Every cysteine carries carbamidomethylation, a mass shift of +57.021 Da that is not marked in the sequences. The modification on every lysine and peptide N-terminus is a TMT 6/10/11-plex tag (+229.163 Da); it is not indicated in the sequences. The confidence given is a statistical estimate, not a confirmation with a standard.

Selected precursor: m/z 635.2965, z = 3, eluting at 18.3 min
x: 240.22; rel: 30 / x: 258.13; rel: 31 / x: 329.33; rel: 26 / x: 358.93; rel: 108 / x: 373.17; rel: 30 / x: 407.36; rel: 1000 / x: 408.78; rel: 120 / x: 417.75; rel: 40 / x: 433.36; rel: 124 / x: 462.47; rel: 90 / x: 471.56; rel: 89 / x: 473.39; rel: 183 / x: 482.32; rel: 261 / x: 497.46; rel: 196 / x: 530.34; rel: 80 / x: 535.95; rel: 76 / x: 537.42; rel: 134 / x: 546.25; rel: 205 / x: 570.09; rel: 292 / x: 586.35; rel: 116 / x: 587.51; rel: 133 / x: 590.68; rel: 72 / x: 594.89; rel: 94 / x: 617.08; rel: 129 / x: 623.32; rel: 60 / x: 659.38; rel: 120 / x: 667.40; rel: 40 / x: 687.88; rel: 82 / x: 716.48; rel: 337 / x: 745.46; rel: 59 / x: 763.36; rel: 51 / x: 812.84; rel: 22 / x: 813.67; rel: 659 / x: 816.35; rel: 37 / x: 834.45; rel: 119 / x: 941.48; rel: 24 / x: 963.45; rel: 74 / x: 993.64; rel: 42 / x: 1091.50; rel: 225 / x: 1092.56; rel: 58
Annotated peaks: y8 (716.48) | y8(2+) (358.93) | y9 +P (813.67) | y9(2+) (407.36) | y10 +Q (941.48) | y10(2+) (471.56) | y11(2+) +E (535.95) | b5 (763.36) | b6 +A (834.45) | b6(2+) (417.75) | b7 +E (963.45) | b7(2+) (482.32) | b8 +Q (1091.50) | b8(2+) (546.25) | y10-H2O(2+) (462.47) | b7-H3PO4(2+) (433.36) | b8-H3PO4 (993.64) | b8-H3PO4(2+) (497.46) | b8-H2O(2+) or a3 (537.42) | b8 isotope (1092.56)
Possible identities:
* APS[Phospho]PTAEQPPGGGDSAR | 0.90
Calculated monoisotopic mass: 1902.8676 Da | Precursor error: +0.0 ppm | Cleavages seen: 5 of 16 | Protein: NGFI-A-binding protein 2 (NAB2, Q15742) | Precursor neutral mass: 1902.868 Da | Order not fixed by the main ion series: A1-T5, P10-R17

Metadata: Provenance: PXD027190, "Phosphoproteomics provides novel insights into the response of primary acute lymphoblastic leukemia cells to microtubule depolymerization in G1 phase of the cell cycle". Organism: Homo sapiens. Recorded for this sample: strain: ALL-5 primary acute lymphoblastic leukemia cells; material: cells (G1 phase, elutriated); health: acute lymphoblastic leukemia; medium: Iscove's Modified Dulbecco's Medium with supplements; extract: phosphopeptide enriched (TiO2 and Fe-NTA). Proteins were cut into peptides with trypsin. Instrument: Orbitrap Fusion Lumos. The fragment scans are low resolution (about ±0.5 m/z).